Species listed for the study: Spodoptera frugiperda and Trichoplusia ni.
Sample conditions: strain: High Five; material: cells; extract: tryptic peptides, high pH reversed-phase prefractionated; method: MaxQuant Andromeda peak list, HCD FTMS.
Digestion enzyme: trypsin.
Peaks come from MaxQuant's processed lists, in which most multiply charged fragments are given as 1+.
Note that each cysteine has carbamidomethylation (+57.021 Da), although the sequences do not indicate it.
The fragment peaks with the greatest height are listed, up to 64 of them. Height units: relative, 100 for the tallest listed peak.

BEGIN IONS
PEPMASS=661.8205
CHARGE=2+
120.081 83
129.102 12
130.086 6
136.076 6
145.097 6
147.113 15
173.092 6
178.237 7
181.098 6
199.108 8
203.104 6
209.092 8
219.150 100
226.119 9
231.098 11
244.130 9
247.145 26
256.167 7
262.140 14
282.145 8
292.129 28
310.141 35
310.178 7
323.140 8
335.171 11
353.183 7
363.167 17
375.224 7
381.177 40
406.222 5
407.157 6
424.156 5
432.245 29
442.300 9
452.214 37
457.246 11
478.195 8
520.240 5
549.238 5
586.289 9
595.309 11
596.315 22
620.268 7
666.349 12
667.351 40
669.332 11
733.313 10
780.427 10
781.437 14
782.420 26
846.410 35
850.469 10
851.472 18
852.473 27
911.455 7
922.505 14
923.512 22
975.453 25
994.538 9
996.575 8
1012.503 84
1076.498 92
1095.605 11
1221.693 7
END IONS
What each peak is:
y1 147.113
y2 310.178
y3 457.246
y4 586.289
y6 846.410
y7 975.453
y8 1076.498
b2 247.145
y1-H2O 129.102
y1-NH3 130.086
y7-CH4SO 911.455
y8-CH4SO 1012.503
a2 219.150
M[Oxidation]EF internal 424.156
imm F 120.081
imm Y 136.076
Peptide: FVTELM[Oxidation]EFYK
Certainty: very high
PTMs: oxidation on M6 | Calculated monoisotopic mass: 1321.6264 Da | Bonds covered: 7 of 9 | Precursor neutral mass: 1321.626 Da